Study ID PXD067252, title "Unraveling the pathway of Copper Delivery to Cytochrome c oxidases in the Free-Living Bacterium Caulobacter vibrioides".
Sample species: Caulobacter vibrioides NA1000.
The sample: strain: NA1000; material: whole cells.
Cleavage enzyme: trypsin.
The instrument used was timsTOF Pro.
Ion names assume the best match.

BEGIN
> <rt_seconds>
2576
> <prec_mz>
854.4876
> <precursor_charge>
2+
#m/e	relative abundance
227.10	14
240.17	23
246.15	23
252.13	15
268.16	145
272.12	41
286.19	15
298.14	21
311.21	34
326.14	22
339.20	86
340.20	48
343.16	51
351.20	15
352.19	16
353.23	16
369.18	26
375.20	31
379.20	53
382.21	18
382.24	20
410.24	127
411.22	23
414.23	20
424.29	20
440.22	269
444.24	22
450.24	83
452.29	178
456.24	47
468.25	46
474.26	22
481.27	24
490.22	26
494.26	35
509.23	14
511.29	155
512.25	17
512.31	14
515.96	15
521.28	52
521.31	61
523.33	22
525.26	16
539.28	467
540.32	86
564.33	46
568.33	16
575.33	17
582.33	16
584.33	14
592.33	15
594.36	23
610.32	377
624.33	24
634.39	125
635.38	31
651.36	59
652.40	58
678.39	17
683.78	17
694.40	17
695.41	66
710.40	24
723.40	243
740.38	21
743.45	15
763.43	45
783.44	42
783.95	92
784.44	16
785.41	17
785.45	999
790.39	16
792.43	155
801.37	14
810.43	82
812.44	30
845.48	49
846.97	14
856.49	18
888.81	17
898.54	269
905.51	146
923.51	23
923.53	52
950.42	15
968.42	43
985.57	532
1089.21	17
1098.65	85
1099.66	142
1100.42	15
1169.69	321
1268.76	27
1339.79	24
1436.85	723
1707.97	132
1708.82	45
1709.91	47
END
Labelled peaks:
246.15,y2 +AR
375.20,y3 +E
474.26,y4 +V
575.33,y5 +T
785.45,y7 +PL
898.54,y8 +I
985.57,y9 +S
1098.65,y10 +L
1169.69,y11 +A
1268.76,y12 +V
1339.79,y13 +A
1436.85,y14 +P
783.44,y15²⁺ +E
272.12,b3 +AAE
369.18,b4 +P
440.22,b5 +A
539.28,b6 +V
610.32,b7 +A
723.40,b8 +L
810.43,b9 +S
923.51,b10 +I
710.40,y14-NH3²⁺
521.28,b6-H2O
792.43,b9-H2O
905.51,b10-H2O
511.29,a6
582.33,a7
695.41,a8
845.48,parent-H2O²⁺
1707.97,parent
227.10,internal EP
268.16,internal PAV
339.20,internal PAVA
452.29,internal PAVAL
Top hit: AAEPAVALSIPLTVEAR (prob. 99%)
Modified residues: none; Molecular formula: C76H130N20O24; Theoretical neutral mass: 1706.9567 Da; Share of listed intensity explained: 72%; Backbone bonds with an ion: 13 of 16; Taxon: Caulobacter vibrioides